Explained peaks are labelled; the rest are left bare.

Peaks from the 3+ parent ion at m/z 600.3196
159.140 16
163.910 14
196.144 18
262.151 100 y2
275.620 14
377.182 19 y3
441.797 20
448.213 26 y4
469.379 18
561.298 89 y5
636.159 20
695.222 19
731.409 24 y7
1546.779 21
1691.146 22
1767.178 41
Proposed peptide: VDQHIGVTFAGLIADSR (90%)
Elemental formula: C79H127N23O25; Precursor error: -0.2 ppm; Intensity explained: 54%; Backbone bonds with an ion: 5 of 16; Protein match: Proteasome subunit alpha type-5 (pas-5, Q95008); Residues: 70-86; Species: Caenorhabditis elegans; Order taken from the database: V1-A10, G11-L12, S16-R17

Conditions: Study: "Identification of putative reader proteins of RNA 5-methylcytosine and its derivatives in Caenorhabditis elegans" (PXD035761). Species: Caenorhabditis elegans. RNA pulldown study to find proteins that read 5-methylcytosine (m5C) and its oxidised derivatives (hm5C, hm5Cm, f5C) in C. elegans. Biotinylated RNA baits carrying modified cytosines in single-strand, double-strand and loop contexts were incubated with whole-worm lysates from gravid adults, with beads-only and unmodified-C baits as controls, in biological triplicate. The sample: material: whole worm lysate, RNA bait pulldown; time: gravid adult; medium: NGM plates with E. coli HB101. Protein cleavage by trypsin. Data were collected on Q Exactive. Peaks come from MaxQuant's processed lists, in which most multiply charged fragments are given as 1+.